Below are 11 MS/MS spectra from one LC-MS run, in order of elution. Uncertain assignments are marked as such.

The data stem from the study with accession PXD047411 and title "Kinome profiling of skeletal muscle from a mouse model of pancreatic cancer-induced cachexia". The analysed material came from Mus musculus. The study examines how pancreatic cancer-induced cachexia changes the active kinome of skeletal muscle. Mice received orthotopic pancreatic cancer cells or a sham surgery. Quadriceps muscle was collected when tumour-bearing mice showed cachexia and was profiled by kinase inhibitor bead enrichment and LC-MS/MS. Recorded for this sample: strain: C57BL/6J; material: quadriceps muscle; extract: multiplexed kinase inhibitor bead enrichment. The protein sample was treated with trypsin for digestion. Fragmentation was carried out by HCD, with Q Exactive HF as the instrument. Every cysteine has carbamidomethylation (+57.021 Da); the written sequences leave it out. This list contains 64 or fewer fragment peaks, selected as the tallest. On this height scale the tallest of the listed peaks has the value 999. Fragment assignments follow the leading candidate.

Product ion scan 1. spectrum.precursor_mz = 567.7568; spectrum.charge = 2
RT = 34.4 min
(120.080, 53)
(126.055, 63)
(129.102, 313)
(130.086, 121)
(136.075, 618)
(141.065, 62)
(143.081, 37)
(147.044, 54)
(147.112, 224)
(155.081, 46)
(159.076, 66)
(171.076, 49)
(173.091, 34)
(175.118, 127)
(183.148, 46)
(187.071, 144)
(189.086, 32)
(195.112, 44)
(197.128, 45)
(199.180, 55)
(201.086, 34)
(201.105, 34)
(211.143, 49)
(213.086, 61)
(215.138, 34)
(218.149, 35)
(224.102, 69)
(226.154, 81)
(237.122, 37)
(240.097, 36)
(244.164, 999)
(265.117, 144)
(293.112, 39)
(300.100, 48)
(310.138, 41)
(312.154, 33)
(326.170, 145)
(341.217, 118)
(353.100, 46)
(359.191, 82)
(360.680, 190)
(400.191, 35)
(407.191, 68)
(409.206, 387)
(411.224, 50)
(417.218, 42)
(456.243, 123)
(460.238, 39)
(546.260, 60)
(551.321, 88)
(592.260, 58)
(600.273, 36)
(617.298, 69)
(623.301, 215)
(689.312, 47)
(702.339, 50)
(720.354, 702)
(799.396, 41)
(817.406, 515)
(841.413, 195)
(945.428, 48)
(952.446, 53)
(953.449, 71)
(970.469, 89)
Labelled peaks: 147.112 is y_1 +K, 411.224 is y_3 +TY, 623.301 is y_5 +PD, 312.154 is y_5++, 720.354 is y_6 +P, 360.680 is y_6++, 817.406 is y_7 +P, 409.206 is y_7++, 187.071 is b_2 +AD, 129.102 is y_1-H2O, 130.086 is y_1-NH3, 702.339 is y_6-H2O, 799.396 is y_7-H2O, 300.100 is b_3-H2O, 159.076 is a_2, 195.112 is int. PP, 213.086 is int. PD, 237.122 is int. TY-CO, 265.117 is int. TY, 310.138 is int. PPD, 407.191 is int. PPPD, 136.075 is imm(Y)
Leading candidate: ADMPPPDTYK
Posterior probability: 99%
Other candidates: n/a
Error: -6.4 ppm; Matched intensity: 54%; Protein: Titin (Ttn, A2ASS6); Residues: 885-894

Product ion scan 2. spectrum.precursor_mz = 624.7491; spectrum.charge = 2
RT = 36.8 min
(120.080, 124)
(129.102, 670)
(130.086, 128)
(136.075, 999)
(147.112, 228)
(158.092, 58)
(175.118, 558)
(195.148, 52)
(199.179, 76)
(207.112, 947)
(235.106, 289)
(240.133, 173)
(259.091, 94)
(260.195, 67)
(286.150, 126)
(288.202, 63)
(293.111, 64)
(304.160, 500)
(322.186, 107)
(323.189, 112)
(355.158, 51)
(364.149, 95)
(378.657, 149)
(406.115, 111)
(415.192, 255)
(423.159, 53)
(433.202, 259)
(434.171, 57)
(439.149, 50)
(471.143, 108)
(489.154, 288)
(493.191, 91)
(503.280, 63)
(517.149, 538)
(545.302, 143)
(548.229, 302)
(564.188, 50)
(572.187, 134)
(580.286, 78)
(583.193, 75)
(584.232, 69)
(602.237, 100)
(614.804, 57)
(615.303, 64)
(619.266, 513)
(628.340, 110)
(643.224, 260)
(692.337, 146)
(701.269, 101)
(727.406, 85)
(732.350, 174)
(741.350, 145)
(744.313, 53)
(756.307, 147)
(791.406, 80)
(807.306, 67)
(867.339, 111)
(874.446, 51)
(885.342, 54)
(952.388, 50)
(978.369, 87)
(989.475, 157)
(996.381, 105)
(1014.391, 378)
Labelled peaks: 175.118 is y_1 +R, 304.160 is y_2 +E, 433.202 is y_3 +E, 548.229 is y_4 +D, 619.266 is y_5 +A, 732.350 is y_6 +I, 885.342 is y_7 +E(+23.96), 1014.391 is y_8 +E, 235.106 is b_2 +AY, 364.149 is b_3 +E, 517.149 is b_4 +E(+23.96), 701.269 is b_6 +IA, 158.092 is y_1-NH3, 286.150 is y_2-H2O, 415.192 is y_3-H2O, 602.237 is y_5-NH3, 867.339 is y_7-H2O, 434.171 is y_7-H2O++, 996.381 is y_8-H2O, 207.112 is a_2, 489.154 is a_4, 259.091 is int. EE, 293.111 is int. YE, 136.075 is imm(Y)
Leading candidate: AYEEIADEER plus an aluminium ion in place of three protons (+23.958 Da), site not determined
Posterior probability: 90%
Other candidates: n/a
Protein: Myomesin 2 (Myom2, Q14BI5); Residues: 946-955

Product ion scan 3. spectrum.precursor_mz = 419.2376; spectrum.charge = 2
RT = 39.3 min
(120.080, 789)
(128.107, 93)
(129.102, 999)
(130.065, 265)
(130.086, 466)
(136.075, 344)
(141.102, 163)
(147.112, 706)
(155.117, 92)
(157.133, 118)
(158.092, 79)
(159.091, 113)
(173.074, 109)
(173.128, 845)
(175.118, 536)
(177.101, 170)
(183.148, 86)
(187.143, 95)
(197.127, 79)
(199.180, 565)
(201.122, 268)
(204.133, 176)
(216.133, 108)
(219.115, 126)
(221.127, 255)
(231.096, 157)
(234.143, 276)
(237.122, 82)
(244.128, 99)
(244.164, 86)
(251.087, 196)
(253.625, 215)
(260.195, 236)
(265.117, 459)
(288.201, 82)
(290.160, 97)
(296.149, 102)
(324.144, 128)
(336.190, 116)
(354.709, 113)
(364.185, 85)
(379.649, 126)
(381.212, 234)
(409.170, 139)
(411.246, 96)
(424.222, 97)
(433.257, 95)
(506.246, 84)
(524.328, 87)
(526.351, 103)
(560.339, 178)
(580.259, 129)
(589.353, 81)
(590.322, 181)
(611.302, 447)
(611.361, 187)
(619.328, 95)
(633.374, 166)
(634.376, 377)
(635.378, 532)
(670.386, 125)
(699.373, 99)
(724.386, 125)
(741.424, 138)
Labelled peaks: 147.112 is y_1 +K, 234.143 is y_2 +S, 381.212 is y_3 +F, 611.302 is y_5 +TE, 724.386 is y_6 +I, 129.102 is y_1-H2O, 130.086 is y_1-NH3, 216.133 is y_2-H2O, 364.185 is y_3-NH3, 199.180 is a_2, 120.080 is imm(F)
Leading candidate: LITEFSK
Posterior probability: 98%
Other candidates: n/a
Error: -4.4 ppm; Matched intensity: 34%; Protein: Myomesin-1 (Myom1, Q62234); Residues: 1396-1402

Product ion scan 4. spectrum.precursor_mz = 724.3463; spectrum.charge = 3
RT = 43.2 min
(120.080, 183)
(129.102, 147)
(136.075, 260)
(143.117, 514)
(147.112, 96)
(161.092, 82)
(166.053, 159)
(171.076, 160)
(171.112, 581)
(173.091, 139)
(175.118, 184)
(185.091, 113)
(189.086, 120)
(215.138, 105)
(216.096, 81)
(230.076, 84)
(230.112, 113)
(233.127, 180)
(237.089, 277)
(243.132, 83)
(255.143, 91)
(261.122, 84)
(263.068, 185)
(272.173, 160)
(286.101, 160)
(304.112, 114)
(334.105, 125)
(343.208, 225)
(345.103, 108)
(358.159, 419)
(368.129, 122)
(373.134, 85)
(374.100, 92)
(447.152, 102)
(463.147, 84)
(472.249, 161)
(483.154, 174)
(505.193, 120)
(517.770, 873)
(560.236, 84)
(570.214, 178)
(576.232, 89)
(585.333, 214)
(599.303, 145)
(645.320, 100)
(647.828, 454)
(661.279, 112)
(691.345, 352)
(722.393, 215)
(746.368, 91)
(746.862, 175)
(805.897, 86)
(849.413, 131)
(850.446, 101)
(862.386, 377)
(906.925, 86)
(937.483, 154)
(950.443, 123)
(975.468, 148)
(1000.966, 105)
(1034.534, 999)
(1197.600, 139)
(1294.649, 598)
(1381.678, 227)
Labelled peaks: 175.118 is y_1 +R, 272.173 is y_2 +P, 343.208 is y_3 +A, 472.249 is y_4 +E, 585.333 is y_5 +L, 722.393 is y_6 +H, 850.446 is y_7 +Q, 937.483 is y_8 +S, 1034.534 is y_9 +P, 517.770 is y_9++, 1197.600 is y_10 +Y, 599.303 is y_10++, 1294.649 is y_11 +P, 647.828 is y_11++, 1381.678 is y_12 +S, 691.345 is y_12++, 805.897 is y_14++ +TQ, 849.413 is y_15++ +S, 906.925 is y_16++ +D, 1000.966 is y_18++ +TS, 171.112 is b_2 +VA, 950.443 is b_18++, 255.143 is y_2-NH3, 746.368 is y_13-H2O++, 746.862 is y_13-NH3++, 143.117 is a_2, 161.092 is int. TS-CO, 171.076 is int. TS-H2O, 173.091 is int. AT, 185.091 is int. SP, 189.086 is int. TS, 215.138 is int. LE-CO, 216.096 is int. QS, 230.112 is int. TQ, 233.127 is int. PY-CO, 243.132 is int. LE, 261.122 is int. PY, 286.101 is int. TSD-H2O, 304.112 is int. TSD, 136.075 is imm(Y)
Leading candidate: VATSDSTQSPYPSQHLEAPR
Posterior probability: 99%
Other candidates: n/a
Error: -5.5 ppm; Matched intensity: 71%; Protein: Dystrophin (Dmd, P11531); Residues: 309-328

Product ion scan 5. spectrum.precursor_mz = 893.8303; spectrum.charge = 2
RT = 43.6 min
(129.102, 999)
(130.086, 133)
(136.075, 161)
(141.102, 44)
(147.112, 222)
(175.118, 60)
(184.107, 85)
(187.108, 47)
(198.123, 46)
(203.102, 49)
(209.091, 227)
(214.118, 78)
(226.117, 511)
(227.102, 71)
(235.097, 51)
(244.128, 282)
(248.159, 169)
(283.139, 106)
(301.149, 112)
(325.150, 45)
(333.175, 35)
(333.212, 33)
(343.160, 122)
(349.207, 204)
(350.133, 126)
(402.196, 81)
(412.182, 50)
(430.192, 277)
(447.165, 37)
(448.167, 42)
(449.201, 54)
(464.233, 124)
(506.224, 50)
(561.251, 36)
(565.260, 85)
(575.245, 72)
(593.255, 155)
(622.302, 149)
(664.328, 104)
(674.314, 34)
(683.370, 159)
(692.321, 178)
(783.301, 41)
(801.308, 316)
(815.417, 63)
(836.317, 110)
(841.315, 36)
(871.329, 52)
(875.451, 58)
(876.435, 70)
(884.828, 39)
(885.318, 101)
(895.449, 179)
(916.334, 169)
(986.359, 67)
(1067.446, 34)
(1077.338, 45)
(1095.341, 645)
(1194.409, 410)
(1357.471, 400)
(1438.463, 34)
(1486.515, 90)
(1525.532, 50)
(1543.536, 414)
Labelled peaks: 147.112 is y_1 +K, 248.159 is y_2 +T, 349.207 is y_3 +T, 464.233 is y_4 +D, 622.302 is y_6 +GT, 1095.341 is y_9 +CD(+37.95)C, 1194.409 is y_10 +V, 1357.471 is y_11 +Y, 1486.515 is y_12 +E, 1543.536 is y_13 +G, 836.317 is y_14++ +K, 244.128 is b_2 +DK, 301.149 is b_3 +G, 430.192 is b_4 +E, 593.255 is b_5 +Y, 692.321 is b_6 +V, 1438.463 is b_12, 129.102 is y_1-H2O, 130.086 is y_1-NH3, 1077.338 is y_9-H2O, 1525.532 is y_13-H2O, 226.117 is b_2-H2O, 227.102 is b_2-NH3, 283.139 is b_3-H2O, 412.182 is b_4-H2O, 575.245 is b_5-H2O, 674.314 is b_6-H2O, 402.196 is a_4, 565.260 is a_5, 664.328 is a_6, 884.828 is parent-H2O++, 885.318 is parent-NH3++, 203.102 is int. TT, 350.133 is int. GEY, 449.201 is int. GEYV, 136.075 is imm(Y)
Leading candidate: DKGEYVCDCGTDTTK plus a calcium ion in place of two protons (+37.947 Da), site not determined
Posterior probability: 90%
Other candidates: n/a
Protein: Titin (Ttn, A2ASS6); Residues: 13516-13530

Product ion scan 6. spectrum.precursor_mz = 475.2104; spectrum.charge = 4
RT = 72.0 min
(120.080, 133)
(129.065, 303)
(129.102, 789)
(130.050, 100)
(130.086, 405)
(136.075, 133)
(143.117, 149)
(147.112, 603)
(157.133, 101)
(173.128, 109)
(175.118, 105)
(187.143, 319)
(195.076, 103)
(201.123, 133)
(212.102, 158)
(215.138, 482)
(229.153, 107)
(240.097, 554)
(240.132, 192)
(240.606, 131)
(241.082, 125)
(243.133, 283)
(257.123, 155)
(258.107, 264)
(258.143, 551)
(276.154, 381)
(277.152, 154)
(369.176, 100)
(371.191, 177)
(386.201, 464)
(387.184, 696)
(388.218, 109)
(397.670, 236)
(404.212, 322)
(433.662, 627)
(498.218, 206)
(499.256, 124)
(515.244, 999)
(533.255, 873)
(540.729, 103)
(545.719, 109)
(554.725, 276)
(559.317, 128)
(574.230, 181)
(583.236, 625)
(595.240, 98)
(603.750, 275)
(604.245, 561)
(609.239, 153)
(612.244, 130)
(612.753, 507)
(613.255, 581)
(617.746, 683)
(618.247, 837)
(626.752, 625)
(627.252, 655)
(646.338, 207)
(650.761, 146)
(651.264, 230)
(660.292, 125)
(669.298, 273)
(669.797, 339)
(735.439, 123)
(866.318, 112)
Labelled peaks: 147.112 is y_1 +K, 276.154 is y_2 +E, 404.212 is y_3 +Q, 533.255 is y_4 +E, 646.338 is y_5 +L, 650.761 is y_11++, 243.133 is b_2 +LE, 371.191 is b_3 +Q, 866.318 is b_7, 129.102 is y_1-H2O, 130.086 is y_1-NH3, 258.143 is y_2-H2O, 386.201 is y_3-H2O, 387.184 is y_3-NH3, 515.244 is y_4-H2O, 215.138 is a_2, 651.264 is y_11++ iso1
Leading candidate: LEQQVDDLEGSLEQEK with a calcium ion in place of two protons (+37.947 Da) (unlocalised)
Posterior probability: 90%
Other candidates: n/a

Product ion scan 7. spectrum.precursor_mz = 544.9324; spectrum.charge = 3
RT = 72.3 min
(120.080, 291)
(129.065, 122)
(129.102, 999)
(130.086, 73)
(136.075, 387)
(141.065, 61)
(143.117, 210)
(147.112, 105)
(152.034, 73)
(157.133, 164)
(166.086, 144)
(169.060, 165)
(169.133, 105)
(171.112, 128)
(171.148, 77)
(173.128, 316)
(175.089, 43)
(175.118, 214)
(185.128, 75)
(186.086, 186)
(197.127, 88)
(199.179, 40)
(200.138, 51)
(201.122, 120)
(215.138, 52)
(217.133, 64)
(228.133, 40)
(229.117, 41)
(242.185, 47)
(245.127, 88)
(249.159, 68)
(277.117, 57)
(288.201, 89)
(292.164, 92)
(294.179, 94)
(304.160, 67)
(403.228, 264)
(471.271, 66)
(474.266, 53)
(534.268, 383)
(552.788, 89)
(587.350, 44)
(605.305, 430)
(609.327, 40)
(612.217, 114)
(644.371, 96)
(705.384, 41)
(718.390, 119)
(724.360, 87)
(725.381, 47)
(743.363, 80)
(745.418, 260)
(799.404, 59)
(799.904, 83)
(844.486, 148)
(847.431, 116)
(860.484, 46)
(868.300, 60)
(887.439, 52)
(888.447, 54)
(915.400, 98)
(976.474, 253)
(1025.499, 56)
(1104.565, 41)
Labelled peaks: 175.118 is y_1 +R, 304.160 is y_2 +E, 403.228 is y_3 +V, 534.268 is y_4 +M, 605.305 is y_5 +A, 718.390 is y_6 +L, 847.431 is y_7 +Q(+0.98), 976.474 is y_8 +E, 1104.565 is y_9 +K, 552.788 is y_9++, 609.327 is y_10++ +L, 724.360 is y_12++ +DD, 186.086 is b_2 +GQ, 915.400 is b_8, 169.060 is b_2-NH3
Leading candidate: GQDDLKEQ(+0.98)LAMVER
Posterior probability: 99%
Other candidates: n/a
Error: -4.4 ppm; Matched intensity: 31%; Protein: Myosin-4 (Myh4, Q5SX39); Residues: 1667-1680

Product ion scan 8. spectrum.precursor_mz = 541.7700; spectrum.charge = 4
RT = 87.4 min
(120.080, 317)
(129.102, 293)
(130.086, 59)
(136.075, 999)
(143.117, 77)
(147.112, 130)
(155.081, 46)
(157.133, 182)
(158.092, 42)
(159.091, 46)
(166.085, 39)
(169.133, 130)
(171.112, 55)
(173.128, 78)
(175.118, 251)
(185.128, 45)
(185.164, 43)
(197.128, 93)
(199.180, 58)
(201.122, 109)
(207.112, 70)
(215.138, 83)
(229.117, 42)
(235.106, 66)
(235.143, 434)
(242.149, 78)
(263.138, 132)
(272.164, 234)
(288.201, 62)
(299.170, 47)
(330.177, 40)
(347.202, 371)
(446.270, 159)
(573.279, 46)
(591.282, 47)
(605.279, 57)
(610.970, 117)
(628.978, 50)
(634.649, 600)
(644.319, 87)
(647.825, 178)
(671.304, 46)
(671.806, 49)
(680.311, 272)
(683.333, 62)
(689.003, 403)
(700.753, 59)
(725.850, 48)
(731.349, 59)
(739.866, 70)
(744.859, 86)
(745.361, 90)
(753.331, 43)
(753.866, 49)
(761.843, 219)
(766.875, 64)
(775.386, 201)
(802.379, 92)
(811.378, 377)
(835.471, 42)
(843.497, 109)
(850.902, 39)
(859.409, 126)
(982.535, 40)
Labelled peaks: 175.118 is y_1 +R, 347.202 is y_3 +TA, 446.270 is y_4 +V, 272.164 is y_5++ +P, 731.349 is y_15++, 766.875 is y_16++ +A, 859.409 is y_18++ +NA, 263.138 is b_2 +VY, 158.092 is y_1-NH3, 330.177 is y_3-NH3, 850.902 is y_18-NH3++, 235.143 is a_2, 299.170 is int. AIN, 136.075 is imm(Y)
Leading candidate: VYAINAAGVGPASLPSDPVTAR and a calcium ion in place of two protons (+37.947 Da), position not fixed by the fragments
Posterior probability: 40%
Other candidates: n/a

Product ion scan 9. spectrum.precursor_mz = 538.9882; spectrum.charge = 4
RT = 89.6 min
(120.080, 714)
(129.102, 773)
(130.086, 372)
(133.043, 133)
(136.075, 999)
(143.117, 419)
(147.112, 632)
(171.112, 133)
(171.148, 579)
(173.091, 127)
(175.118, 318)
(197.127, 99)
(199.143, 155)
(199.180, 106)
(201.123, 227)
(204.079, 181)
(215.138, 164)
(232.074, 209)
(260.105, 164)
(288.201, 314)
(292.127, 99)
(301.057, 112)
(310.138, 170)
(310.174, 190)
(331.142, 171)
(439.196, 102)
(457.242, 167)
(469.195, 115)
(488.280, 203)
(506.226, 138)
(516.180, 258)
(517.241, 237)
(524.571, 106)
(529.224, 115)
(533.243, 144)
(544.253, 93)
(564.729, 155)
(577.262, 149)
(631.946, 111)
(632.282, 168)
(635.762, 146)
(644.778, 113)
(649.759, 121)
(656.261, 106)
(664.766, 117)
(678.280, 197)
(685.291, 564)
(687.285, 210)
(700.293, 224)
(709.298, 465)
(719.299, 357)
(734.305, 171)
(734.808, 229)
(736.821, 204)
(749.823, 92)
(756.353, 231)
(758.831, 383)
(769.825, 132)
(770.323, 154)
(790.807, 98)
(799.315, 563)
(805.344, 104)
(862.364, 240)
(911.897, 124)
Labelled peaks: 147.112 is y_1 +K, 310.174 is y_2 +Y, 457.242 is y_3 +F, 756.353 is y_6 +PSD, 656.261 is y_11++, 734.305 is y_13++ +GV, 769.825 is y_14++ +A, 805.344 is y_15++ +A, 862.364 is y_16++ +N, 911.897 is y_17++ +V, 260.105 is b_2 +VC, 331.142 is b_3 +A, 544.253 is b_5 +VN, 129.102 is y_1-H2O, 130.086 is y_1-NH3, 120.080 is imm(F), 133.043 is imm(C(cam)), 136.075 is imm(Y), 734.808 is y_13++ iso1, 770.323 is y_14++ iso1
Leading candidate: VCAVNAAGVGPFSEPSDFYK plus a calcium ion in place of two protons (+37.947 Da), site not determined
Posterior probability: 90%
Other candidates: n/a
Protein: Titin (Ttn, A2ASS6); Residues: 28929-28948

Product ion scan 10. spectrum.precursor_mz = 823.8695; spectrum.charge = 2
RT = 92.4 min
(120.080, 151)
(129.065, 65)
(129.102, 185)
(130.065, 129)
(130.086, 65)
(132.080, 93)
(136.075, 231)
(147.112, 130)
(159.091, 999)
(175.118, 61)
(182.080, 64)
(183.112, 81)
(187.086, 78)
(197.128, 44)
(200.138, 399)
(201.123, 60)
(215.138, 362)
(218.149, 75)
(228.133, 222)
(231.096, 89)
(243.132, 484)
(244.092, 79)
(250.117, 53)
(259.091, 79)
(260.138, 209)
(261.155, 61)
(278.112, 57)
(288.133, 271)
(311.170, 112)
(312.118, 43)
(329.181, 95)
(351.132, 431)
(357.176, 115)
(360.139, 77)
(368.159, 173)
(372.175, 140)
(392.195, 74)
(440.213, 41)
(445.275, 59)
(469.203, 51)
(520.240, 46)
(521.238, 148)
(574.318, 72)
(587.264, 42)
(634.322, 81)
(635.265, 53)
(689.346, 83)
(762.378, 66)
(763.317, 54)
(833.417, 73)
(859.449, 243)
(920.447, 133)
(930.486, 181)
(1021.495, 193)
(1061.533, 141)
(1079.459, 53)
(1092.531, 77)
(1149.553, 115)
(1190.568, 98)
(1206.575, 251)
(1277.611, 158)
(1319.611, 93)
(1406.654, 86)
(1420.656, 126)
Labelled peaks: 182.080 is y_1 +Y, 368.159 is y_2 +W, 469.203 is y_3 +T, 243.132 is b_2 +IE, 357.176 is b_3 +N, 520.240 is b_4 +Y, 635.265 is b_5 +D, 763.317 is b_6 +Q, 1079.459 is b_9 +STQ, 215.138 is a_2, 329.181 is a_3, 136.075 is imm(Y), 159.091 is imm(W)
Leading candidate: IENYDQSTQVTWY
Posterior probability: 99%
Other candidates: n/a
Error: -1.0 ppm; Matched intensity: 31%; Protein: Titin (Ttn, A2ASS6); Residues: 33380-33392

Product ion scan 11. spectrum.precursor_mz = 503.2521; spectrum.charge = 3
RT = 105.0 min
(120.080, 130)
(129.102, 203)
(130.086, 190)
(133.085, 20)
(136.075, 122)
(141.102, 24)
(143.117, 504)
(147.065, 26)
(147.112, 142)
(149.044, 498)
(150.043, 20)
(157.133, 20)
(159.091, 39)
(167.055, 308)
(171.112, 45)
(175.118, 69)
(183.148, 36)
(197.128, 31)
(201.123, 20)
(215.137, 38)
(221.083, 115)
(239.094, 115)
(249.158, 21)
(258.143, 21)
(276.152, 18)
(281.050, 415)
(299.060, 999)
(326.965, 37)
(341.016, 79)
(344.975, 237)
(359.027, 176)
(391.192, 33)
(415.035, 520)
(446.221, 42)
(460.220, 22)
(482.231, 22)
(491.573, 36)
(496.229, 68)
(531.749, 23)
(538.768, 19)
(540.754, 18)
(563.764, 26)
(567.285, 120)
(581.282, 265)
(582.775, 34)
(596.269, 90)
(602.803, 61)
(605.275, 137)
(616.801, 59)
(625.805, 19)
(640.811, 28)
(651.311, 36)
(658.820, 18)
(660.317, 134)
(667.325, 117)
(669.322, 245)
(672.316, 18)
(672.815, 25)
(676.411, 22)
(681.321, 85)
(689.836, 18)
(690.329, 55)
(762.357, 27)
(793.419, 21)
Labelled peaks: none
Leading candidate: unassigned